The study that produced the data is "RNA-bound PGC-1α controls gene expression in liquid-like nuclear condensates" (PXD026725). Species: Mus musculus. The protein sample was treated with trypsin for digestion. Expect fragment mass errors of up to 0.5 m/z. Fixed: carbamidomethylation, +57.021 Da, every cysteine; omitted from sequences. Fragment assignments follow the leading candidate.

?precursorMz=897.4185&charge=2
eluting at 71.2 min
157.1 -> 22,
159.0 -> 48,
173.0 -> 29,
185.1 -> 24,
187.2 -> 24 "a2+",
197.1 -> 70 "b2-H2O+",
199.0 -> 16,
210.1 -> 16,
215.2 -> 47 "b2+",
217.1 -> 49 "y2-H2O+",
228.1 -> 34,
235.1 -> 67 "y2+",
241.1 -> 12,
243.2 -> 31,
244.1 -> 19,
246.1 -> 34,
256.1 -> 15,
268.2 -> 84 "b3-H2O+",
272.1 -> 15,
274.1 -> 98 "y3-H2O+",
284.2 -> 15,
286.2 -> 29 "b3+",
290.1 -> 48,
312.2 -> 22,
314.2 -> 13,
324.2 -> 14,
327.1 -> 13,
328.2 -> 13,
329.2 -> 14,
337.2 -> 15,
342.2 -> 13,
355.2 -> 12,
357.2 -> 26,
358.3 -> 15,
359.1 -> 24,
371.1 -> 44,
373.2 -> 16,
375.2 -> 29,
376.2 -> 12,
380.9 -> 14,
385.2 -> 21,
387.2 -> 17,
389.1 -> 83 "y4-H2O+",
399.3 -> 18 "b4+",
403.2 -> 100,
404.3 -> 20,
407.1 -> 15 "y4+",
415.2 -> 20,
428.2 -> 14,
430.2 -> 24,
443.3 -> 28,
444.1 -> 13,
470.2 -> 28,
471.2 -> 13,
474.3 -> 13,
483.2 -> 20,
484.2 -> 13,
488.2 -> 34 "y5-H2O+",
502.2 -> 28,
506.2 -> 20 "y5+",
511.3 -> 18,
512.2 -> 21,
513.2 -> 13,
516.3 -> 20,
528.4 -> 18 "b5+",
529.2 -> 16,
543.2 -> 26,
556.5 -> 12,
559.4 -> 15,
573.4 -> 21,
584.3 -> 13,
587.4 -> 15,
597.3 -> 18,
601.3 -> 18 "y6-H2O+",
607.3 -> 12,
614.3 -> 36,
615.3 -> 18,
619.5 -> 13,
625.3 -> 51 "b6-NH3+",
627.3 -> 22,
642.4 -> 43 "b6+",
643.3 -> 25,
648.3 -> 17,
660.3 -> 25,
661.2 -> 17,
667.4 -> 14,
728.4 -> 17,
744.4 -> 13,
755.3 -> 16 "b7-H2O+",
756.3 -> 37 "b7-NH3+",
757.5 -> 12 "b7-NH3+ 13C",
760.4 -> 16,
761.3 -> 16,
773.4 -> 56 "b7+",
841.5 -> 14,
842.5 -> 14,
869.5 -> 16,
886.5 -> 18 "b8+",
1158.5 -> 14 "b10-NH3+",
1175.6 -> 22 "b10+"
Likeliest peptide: ITALENMLCELVDGTD
Estimated confidence: 0.99
Modifications: only the fixed ones
Molecular formula: C74H124N18O29S2
Share of listed intensity explained: 38%
Source protein: Coronin-6 (Coro6, Q920M5)
Position in protein: 456-471
Taxon: Mus musculus